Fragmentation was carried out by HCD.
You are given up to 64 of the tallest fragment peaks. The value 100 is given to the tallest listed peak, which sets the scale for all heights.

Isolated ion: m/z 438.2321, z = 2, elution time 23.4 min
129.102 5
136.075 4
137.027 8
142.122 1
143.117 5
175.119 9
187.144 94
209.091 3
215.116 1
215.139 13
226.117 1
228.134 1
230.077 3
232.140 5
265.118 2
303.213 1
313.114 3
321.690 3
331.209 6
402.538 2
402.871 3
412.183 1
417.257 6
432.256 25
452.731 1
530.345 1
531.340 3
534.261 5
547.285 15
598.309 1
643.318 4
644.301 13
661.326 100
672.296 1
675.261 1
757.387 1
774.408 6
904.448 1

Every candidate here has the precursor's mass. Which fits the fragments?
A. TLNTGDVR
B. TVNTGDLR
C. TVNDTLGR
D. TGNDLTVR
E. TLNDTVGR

TLNDTVGR, candidate E. Matched b and y fragment ions: 5 for A, 2 for B, 3 for C, 2 for D and 8 for E.

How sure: 99%
Ion assignments: y1 +R at 175.12 | y2 +G at 232.14 | y3 +V at 331.21 | y4 +T at 432.26 | y5 +D at 547.29 | y6 +N at 661.33 | y7 +L at 774.41 | b2 +TL at 215.14 | y2-17 at 215.12 | y6-18 at 643.32 | y6-17 at 644.30 | y7-17 at 757.39 | a2 at 187.14 | internal LN at 228.13 | internal ND at 230.08